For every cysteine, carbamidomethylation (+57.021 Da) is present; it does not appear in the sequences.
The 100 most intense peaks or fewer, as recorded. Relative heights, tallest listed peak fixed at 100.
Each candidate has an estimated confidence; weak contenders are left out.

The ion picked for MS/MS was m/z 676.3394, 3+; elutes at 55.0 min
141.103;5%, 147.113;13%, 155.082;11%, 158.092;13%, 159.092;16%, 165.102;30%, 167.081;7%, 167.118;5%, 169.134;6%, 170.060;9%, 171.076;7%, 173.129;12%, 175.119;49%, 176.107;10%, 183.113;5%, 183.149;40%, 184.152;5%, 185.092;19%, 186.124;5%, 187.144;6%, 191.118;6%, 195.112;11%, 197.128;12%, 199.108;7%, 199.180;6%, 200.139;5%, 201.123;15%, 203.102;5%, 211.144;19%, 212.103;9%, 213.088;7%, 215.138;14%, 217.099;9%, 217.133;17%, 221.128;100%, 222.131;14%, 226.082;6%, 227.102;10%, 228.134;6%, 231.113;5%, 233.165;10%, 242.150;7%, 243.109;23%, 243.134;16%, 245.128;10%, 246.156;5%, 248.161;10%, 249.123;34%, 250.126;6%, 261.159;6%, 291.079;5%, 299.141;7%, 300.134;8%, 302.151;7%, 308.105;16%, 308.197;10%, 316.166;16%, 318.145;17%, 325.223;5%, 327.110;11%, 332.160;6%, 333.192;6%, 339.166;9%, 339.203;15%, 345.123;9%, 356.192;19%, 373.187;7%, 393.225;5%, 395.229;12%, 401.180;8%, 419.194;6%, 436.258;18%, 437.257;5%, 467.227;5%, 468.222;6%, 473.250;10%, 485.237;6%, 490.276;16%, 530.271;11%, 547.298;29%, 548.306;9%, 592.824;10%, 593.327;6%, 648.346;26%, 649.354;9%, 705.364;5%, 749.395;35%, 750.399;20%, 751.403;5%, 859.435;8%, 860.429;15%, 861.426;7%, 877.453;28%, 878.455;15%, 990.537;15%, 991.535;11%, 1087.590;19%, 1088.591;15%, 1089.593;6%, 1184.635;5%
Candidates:
1. FCTTFSVPPLQTTGPFAR [secure]
Elemental formula: C93H139N23O26S; Protein: Cubilin (CUBN, O60494); Position in protein: 664-681; Organism: Homo sapiens; Measured neutral mass: 2025.996 Da
Fragment assignments:
175.12: y1+
246.16: y2+
393.23: y3+
490.28: y4+
547.30: y5+
648.35: y6+
749.40: y7+
877.45: y8+
990.54: y9+
1087.59: y10+
1184.64: y11+
592.82: y11++
308.11: b2+
158.09: y1-NH3+
473.25: y4-NH3+
530.27: y5-NH3+
316.17: y6-NH3++
859.44: y8-H2O+
860.43: y8-NH3+
302.15: internal GPF
308.20: internal PPL
339.20: internal PLQ
373.19: internal GPFA
436.26: internal PPLQ
437.26: internal PPLQ M+1
548.31: y5+ M+1
593.33: y11++ M+1
649.35: y6+ M+1
750.40: y7+ M+1
751.40: y7+ M+2
861.43: y8-NH3+ M+1
878.46: y8+ M+1
991.54: y9+ M+1
1088.59: y10+ M+1
1089.59: y10+ M+2

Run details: The sample derives from Homo sapiens. Conditions of this sample: material: urinary exosomes. For digestion, trypsin was used. Fragmented by HCD.